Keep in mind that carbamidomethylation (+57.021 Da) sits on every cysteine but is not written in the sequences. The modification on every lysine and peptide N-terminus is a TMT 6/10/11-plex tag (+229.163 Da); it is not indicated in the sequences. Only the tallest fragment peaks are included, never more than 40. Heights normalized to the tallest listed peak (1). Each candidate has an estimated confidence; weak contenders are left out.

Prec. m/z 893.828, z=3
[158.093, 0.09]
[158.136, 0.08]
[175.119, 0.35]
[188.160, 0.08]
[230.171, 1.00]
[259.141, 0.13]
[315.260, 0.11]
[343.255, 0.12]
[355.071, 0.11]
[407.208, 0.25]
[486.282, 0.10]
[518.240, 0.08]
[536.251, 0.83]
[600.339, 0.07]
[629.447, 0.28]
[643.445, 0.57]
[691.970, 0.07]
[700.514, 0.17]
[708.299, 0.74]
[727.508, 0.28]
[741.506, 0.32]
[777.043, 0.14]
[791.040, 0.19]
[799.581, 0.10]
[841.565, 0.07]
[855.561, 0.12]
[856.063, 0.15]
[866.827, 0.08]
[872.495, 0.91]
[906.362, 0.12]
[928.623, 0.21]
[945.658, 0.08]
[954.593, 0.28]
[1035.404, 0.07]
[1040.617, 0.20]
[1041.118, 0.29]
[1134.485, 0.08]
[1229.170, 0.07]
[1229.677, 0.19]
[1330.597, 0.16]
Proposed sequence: IKVEKPVVEM(ox)DGDEMTR (0.99)
Modifications: oxidation on M10 | Calculated monoisotopic mass: 2678.4592 Da | Share of listed intensity explained: 73% | Backbone bonds with an ion: 13 of 16 | Protein: Isocitrate dehydrogenase [NADP], mitochondrial (Idh2, P54071) | Location: 44-60 | Organism: Mus musculus
Ions assigned:
- y1, 175.119
- y3, 407.208
- y4, 536.251
- y6, 708.299
- b1, 343.255
- b2, 700.514
- b3, 799.581
- b4, 928.623
- b5^2, 643.445
- b6^2, 691.970
- b7^2, 741.506
- b8^2, 791.040
- b9^2, 855.561
- y1-NH3, 158.093
- y2-NH3, 259.141
- y4-H2O, 518.240
- y8-CH4SO, 906.362
- y9-CH4SO, 1035.404
- y12-CH4SO, 1330.597
- a1, 315.260
- precursor-CH4SO^3, 872.495
- cleaved tag, 230.171
- b9^2 iso1, 856.063

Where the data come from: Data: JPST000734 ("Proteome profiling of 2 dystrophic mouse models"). The sample originates from Mus musculus. The proteins were cleaved with trypsin. Instrument and fragmentation method: Q Exactive, HCD.